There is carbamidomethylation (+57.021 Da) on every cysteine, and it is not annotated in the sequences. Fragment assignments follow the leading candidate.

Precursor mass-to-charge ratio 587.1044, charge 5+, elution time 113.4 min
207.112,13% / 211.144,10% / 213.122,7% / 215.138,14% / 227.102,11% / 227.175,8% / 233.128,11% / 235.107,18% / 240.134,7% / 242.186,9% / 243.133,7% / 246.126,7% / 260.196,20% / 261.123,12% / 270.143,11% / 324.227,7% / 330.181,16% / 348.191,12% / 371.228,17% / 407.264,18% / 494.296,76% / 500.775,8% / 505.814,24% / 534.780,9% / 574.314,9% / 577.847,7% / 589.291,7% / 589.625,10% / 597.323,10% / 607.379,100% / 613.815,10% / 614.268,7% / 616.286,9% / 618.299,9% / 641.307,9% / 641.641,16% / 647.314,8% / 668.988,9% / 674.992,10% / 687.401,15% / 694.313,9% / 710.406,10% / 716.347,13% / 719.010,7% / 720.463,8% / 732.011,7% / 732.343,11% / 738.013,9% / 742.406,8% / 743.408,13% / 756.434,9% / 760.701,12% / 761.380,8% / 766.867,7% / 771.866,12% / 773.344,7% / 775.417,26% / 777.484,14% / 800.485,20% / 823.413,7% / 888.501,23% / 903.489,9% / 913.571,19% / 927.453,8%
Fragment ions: b2+ 242.186; y2+ 260.196; int(ISF-H2O) 330.181; int(ISF) 348.191; b3+ 371.228; y3+ 407.264; y4+ 494.296; b9++ 534.780; b16+++ 589.291; b16+++ 13C 589.625; b5+ 597.323; y5+ 607.379; b11++ 613.815; b17+++ 618.299; b18+++ 647.314; b6+ 710.406; b20+++ 719.010; y6+ 720.463; b21+++ 738.013; y7+ 777.484
Assignment: KIEPELKDDSAVTSHDSSTNGLISFLK 0.99
Molecular formula: C127H207N33O46; Calculated mass: 2930.4873 Da; Explained intensity: 43%; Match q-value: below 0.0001; Taxon: Sparus aurata; Neutral mass: 2930.486 Da

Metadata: Sample origin: Sparus aurata. Recorded for this sample: material: skin mucus; treatment: hypoxia. The protease here was trypsin. The data come from Q Exactive.